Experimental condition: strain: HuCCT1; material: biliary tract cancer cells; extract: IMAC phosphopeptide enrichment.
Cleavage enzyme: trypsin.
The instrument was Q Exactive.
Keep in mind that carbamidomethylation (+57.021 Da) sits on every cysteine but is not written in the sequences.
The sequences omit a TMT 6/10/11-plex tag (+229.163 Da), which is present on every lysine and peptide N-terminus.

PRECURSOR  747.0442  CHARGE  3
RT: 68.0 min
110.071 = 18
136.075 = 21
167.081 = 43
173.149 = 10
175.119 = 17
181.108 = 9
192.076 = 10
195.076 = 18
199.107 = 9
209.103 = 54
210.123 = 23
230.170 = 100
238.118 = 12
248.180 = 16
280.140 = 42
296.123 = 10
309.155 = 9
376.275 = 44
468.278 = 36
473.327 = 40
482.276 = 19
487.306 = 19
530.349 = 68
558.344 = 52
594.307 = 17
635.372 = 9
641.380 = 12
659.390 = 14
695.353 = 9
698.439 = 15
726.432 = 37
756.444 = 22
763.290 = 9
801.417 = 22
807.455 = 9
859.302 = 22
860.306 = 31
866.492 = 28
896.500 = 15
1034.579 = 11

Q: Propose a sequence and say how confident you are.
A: LGSAPAAS(ph)PALAS(ph)PEGPK, very high

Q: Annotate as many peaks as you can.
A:
- tag ion, 230.170
- y(1), 376.275
- y(2), 473.327
- b(3), 487.306
- y(3), 530.349
- b(4), 558.344
- y(4)-H2O, 641.380
- y(4), 659.390
- a(6), 698.439
- b(6), 726.432
- y(5), 756.444
- b(8)-H3PO4, 866.492
- y(7)-H3PO4, 896.500
- b(10)-H3PO4, 1034.579

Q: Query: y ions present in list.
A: y1, y2, y3, y4 and y5.

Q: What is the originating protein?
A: Coiled-coil domain-containing protein 9B (CCDC9B, Q6ZUT6), residues 380 to 397.

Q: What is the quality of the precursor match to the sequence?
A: With a calculated m/z of 747.0441, the error comes to +0.2 ppm.